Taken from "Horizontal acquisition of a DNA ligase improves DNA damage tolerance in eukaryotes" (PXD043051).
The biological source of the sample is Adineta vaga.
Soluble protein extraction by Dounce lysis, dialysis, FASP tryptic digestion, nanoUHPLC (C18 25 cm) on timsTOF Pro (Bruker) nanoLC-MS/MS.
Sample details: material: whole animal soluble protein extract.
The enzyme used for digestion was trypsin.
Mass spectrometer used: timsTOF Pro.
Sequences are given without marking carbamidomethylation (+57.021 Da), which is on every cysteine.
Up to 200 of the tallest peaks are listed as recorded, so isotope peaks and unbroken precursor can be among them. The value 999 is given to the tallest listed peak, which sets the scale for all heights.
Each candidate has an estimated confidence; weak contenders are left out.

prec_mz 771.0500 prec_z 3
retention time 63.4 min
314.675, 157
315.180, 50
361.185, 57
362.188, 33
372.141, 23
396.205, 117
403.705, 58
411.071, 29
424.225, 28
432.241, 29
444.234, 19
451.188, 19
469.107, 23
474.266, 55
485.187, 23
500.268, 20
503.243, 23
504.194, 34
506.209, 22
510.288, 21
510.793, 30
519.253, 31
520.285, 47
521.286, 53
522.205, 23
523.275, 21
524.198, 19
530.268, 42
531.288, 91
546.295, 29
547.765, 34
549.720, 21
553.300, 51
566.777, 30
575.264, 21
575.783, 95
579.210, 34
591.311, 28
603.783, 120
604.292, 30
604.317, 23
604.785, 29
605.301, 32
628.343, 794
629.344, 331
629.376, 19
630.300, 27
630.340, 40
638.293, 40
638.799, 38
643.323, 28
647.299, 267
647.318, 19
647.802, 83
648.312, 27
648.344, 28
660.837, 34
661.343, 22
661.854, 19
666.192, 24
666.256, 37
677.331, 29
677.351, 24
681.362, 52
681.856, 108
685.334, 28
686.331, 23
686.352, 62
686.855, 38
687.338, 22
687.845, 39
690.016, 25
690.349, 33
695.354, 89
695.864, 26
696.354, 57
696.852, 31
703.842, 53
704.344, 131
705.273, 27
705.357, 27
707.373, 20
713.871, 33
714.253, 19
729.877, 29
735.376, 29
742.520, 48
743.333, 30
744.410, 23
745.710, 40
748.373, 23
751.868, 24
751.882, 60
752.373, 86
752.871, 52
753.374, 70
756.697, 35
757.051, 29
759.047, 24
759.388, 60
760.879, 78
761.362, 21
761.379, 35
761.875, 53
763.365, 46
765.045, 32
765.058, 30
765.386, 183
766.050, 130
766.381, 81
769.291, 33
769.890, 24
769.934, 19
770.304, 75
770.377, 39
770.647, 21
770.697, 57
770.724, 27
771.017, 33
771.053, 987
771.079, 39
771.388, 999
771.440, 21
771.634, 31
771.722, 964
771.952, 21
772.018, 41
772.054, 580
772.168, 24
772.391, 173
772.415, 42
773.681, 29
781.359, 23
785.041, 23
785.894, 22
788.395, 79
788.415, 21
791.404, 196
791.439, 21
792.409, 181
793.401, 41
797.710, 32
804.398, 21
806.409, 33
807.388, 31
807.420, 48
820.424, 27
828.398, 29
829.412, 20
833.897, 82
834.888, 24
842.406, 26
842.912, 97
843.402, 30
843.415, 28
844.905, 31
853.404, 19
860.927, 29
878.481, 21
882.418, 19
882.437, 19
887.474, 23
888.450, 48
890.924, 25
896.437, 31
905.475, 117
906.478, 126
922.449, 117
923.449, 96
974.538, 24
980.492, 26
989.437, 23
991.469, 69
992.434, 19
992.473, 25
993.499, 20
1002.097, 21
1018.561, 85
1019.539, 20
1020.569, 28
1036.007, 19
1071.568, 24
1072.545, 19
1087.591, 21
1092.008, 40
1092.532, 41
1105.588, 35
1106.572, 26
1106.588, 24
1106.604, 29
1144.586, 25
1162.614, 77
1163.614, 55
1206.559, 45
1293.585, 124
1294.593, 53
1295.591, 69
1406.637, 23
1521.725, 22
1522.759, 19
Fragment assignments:
314.675: y6^2
315.180: y6^2 iso1
361.185: y3
396.205: y7^2
403.705: b7^2
444.234: b8-18^2
474.266: y4
503.243: b4-17
520.285: b4
531.288: y5
553.300: b10^2
575.264: y11^2
591.311: b5
603.783: y12^2
628.343: y6
629.344: y6 iso1
638.293: y13-18^2
638.799: y13-18^2 iso1
647.299: y13^2
647.802: y13^2 iso1
660.837: b13^2
661.343: b13^2 iso1
686.352: b14-18^2
686.855: b14-18^2 iso1
690.016: y20^3
690.349: y20^3 iso1
695.354: b14^2
703.842: y14^2
705.357: b6
751.882: b15-18^2
752.373: b15-17^2
752.871: b15-17^2 iso1
753.374: b15-17^2 iso2
760.879: b15^2
761.379: b15^2 iso1
761.875: b15^2 iso2
765.045: p-18^3
765.386: p-17^3
771.053: p^3
771.388: p^3 iso1
771.722: p^3 iso2
772.054: p^3 iso3
788.395: b7-18
791.404: y7
792.409: y7 iso1
806.409: b7
833.897: b16-17^2
842.406: b16^2
860.927: y17^2
882.418: b17-17^2
887.474: b8-18
888.450: b8-17
890.924: b17^2
896.437: y18^2
905.475: b8
906.478: b8 iso1
922.449: y8
923.449: y8 iso1
991.469: y9
992.473: y9 iso1
1018.561: b9
1087.591: b10-18
1092.532: y10
1105.588: b10
1106.588: b10 iso1
1144.586: b11-18
1162.614: b11
1163.614: b11 iso1
1206.559: y12
1293.585: y13
1294.593: y13 iso1
1295.591: y13 iso2
Assignment: KDLYANTVLSGGTS(-18.01)MYPGIADR (fairly high)
Chemical formula: C101H159N27O33S
Calculated monoisotopic mass: 2310.1314 Da
Precursor mass error: -1.4 ppm
Backbone bonds with an ion: 17 of 21
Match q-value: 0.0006